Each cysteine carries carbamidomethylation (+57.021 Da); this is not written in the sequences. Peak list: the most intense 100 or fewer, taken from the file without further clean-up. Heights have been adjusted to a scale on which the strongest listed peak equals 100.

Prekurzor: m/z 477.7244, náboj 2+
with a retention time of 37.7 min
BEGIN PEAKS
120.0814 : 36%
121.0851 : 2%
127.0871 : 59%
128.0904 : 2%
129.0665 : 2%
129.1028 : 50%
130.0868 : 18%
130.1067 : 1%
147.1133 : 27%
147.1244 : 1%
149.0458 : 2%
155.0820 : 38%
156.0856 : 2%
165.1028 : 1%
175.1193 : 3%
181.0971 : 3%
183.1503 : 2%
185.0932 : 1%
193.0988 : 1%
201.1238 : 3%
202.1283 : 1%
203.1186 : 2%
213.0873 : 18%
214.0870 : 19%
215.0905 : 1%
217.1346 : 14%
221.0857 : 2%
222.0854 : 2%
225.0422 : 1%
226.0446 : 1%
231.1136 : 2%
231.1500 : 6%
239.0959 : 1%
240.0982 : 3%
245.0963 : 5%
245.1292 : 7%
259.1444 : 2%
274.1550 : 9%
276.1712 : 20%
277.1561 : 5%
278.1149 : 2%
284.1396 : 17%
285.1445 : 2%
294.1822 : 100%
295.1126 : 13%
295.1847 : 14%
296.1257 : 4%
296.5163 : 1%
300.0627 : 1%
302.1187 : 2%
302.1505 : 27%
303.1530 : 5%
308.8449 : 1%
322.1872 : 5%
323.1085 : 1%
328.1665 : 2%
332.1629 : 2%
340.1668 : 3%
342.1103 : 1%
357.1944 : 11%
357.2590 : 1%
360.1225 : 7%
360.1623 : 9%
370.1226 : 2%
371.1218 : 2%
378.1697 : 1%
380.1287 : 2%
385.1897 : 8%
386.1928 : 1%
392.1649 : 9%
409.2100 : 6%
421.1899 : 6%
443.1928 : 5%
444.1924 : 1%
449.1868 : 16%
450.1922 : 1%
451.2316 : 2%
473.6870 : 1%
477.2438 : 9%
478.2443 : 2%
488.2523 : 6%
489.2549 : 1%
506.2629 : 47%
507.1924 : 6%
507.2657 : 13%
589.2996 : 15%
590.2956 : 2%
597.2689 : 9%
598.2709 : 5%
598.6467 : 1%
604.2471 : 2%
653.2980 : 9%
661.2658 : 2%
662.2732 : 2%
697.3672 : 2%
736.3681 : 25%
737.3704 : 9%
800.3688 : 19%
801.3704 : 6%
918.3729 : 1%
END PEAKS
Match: GPFM(+15.99)PDFK
Estimated confidence: almost certain
Formula: C45H63N9O12S | Theoretical neutral mass: 953.4317 Da | Precursor mass error: +2.7 ppm | Bonds covered: 6 of 7 | Source protein: UDP-glucuronosyltransferase 3A2 (UGT3A2, Q3SY77) | Protein positions: 61-68 | Organism: Homo sapiens | Residues the ladder does not order: G1-P2
Assignments: 120.0814: imm F, 121.0851: imm F 13C, 127.0871: a2, 128.0904: a2 13C, 129.1028: y1-18, 130.0868: y1-17, 130.1067: y1-18 13C, 147.1133: y1, 155.0820: b2, 156.0856: b2 13C, 185.0932: int. PD-28, 213.0873: int. PD, 217.1346: int. PF-28, 245.0963: int. M(+15.99)P, 245.1292: int. PF, 274.1550: a3, 276.1712: y2-18, 277.1561: y2-17, 284.1396: b3-18, 285.1445: b3-18 13C, 294.1822: y2, 295.1126: int. FM(+15.99), 295.1847: y2 13C, 302.1505: b3, 303.1530: b3 13C, 360.1225: int. M(+15.99)PD, 385.1897: b4-64, 386.1928: b4-64 13C, 392.1649: int. PFM(+15.99), 409.2100: y3, 421.1899: a4, 449.1868: b4, 450.1922: b4 13C, 488.2523: y4-18, 489.2549: y4-18 13C, 506.2629: y4, 507.1924: int. FM(+15.99)PD, 507.2657: y4 13C, 589.2996: y5-64, 597.2689: b6-64, 598.2709: b6-64 13C, 604.2471: int. PFM(+15.99)PD, 653.2980: y5, 661.2658: b6, 736.3681: y6-64, 737.3704: y6-64 13C, 800.3688: y6, 801.3704: y6 13C

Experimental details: Taxonomy: Homo sapiens. Cleaved with trypsin. The fragments were produced by HCD.